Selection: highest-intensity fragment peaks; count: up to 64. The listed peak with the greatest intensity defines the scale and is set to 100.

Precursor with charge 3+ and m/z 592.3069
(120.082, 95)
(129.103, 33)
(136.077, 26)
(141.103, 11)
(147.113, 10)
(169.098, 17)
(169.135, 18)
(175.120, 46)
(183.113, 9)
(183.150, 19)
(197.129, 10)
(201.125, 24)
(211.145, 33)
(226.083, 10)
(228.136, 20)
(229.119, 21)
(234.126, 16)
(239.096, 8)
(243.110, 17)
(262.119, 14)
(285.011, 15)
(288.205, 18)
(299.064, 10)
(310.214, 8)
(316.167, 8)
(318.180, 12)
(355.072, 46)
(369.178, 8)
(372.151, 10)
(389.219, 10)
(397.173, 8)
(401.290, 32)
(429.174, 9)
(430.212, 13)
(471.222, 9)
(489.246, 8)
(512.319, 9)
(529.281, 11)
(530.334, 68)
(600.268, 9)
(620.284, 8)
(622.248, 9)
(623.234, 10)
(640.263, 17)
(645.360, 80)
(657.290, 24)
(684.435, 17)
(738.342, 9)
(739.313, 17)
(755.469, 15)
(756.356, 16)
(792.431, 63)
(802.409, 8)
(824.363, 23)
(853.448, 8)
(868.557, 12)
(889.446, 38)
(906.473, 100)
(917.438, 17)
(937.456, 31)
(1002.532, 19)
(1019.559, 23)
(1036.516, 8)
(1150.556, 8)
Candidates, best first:
- VENQEGVLNFDEILR, 50%
- VENQEGVINFDEILR, 50%
Fragment matches (best match):
120.082 → imm. F
175.120 → y1
201.125 → a2
228.136 → internal LN
229.119 → b2
234.126 → internal NF-CO
243.110 → internal NQ
262.119 → internal NF
288.205 → y2
372.151 → internal ENQ
401.290 → y3
429.174 → internal NQEG
471.222 → b4
512.319 → y4-H2O
530.334 → y4
600.268 → b5
640.263 → b6-NH3
645.360 → y5
657.290 → b6
738.342 → b7-H2O
756.356 → b7
792.431 → y6
889.446 → y7-NH3
906.473 → y7
1002.532 → y8-NH3
1019.559 → y8

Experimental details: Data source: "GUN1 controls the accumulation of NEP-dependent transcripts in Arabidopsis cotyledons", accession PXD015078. Species sampled: Arabidopsis thaliana. Conditions of this sample: strain: Col-0; genotype: wild type; material: seedlings (cotyledons); treatment: lincomycin; time: 6 days after sowing; extract: soluble protein fraction. Proteins were proteolysed with trypsin. Note that the instrument was Q Exactive.